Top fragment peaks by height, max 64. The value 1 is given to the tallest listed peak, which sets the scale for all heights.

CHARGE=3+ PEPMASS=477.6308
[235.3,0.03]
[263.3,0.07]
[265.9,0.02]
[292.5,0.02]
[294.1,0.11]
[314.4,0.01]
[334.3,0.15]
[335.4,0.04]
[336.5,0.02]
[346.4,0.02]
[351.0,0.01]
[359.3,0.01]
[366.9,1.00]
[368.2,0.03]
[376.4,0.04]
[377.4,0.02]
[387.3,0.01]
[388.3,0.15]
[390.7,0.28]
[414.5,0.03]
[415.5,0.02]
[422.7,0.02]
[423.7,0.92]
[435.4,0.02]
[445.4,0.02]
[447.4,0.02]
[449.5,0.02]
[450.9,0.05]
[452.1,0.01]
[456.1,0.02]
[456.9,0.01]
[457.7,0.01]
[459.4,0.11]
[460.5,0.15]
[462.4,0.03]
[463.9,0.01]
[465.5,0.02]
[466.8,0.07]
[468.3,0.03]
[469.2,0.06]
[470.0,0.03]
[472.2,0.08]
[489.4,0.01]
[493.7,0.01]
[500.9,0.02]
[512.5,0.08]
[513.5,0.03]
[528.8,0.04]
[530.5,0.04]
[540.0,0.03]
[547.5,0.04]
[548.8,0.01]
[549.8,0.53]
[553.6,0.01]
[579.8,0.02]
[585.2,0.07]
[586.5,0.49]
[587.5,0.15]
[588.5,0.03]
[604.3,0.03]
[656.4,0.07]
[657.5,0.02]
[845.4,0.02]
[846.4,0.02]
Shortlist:
- DFAPGK(tmt)PLK(tmt) [confident, 98%]
Modifications: a TMT 6/10/11-plex tag on K6 and a TMT 6/10/11-plex tag on K9
Elemental formula: C62[13C]8H113N13[15N]2O16
Matched intensity: 68%
Backbone bonds with an ion: 4 of 8
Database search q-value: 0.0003
Protein match: Aconitate hydratase, mitochondrial (Aco2, Q99KI0)
Taxon: Mus musculus
Neutral mass: 1429.871 Da
Order not shown by the fragments: D1-F2, P4-K6, P7-L8
Assigned peaks:
- y1, 376.4
- y3, 586.5
- y3(2+), 294.1
- y6(2+), 549.8
- y6(3+), 366.9
- y7(2+), 585.2
- y7(3+), 390.7
- b2, 263.3
- b3, 334.3
- b6(2+), 423.7
- a2, 235.3
- y3 isotope, 587.5

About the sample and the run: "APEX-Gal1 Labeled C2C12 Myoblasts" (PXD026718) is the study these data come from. The sample comes from Mus musculus. Sample conditions: strain: C2C12; material: myoblast cells; treatment: APEX-galectin-1 proximity labeling; extract: streptavidin enrichment of biotinylated proteins. Proteolytic enzyme: trypsin. Acquired on Orbitrap Fusion with CID. Fragment tolerance: 0.5 m/z.